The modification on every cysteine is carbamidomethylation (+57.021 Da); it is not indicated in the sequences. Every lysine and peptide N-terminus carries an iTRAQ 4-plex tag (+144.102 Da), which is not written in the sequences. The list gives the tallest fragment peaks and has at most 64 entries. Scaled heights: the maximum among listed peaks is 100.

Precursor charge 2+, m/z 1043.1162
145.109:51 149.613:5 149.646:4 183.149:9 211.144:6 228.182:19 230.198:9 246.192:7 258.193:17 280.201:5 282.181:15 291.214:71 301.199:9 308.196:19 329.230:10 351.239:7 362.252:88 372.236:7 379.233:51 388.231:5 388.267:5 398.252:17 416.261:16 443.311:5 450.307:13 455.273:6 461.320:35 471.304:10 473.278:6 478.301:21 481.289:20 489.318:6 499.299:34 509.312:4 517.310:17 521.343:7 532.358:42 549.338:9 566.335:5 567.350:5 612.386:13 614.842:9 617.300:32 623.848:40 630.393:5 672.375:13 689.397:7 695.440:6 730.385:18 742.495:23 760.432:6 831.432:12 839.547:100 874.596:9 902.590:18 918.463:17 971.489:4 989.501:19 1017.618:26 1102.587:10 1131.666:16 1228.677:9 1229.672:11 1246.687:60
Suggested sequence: IASTLKDNDPPIAVAK
Confidence in the match: near certain
Theoretical neutral mass: 2084.2207 Da | Precursor error: -1.4 ppm | Intensity explained: 80% | Cleavages seen: 14 of 15 | Taxon: Mus musculus | Observed mass: 2084.218 Da
Peak assignments: 145.11 tag ion, 183.15 internal PI-CO, 211.14 internal PI, 230.20 a1, 258.19 b1, 282.18 internal PIA, 291.21 y1, 308.20 internal PPI, 329.23 b2, 362.25 y2, 379.23 internal PPIA, 388.23 internal KD, 388.27 a3, 398.25 b3-H2O, 416.26 b3, 443.31 y3-H2O, 461.32 y3, 478.30 internal PPIAV, 489.32 a4, 499.30 b4-H2O, 517.31 b4, 532.36 y4, 549.34 internal PPIAVA, 566.34 b8++, 612.39 b5-H2O, 614.84 b9-H2O++, 617.30 internal KDND, 623.85 b9++, 630.39 b5, 672.38 b10++, 742.50 y6, 839.55 y7, 874.60 a6, 902.59 b6, 1017.62 b7, 1131.67 b8, 1228.68 b9-H2O, 1229.67 b9-NH3, 1246.69 b9

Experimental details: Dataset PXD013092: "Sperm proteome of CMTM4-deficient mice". The specimen is from Mus musculus. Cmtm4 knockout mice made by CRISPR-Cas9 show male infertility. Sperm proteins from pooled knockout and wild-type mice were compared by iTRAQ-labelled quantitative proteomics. Sample details: material: sperm; itraq mix: Cmtm4 knockout and wild type. Protease: trypsin. The measurements were made on Q Exactive.